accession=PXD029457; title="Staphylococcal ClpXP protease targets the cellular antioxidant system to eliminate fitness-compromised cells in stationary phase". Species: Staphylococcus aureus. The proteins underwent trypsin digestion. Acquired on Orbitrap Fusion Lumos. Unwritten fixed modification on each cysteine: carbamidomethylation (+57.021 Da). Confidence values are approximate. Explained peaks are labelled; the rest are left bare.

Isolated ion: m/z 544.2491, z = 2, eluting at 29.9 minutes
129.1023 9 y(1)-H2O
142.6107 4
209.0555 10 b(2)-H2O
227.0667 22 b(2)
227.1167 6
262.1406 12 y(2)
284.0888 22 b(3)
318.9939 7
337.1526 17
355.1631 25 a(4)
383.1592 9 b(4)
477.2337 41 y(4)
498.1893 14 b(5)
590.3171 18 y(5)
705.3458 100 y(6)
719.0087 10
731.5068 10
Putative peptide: EN[Ammonia-loss]GVDLSQDK (prob. 75%)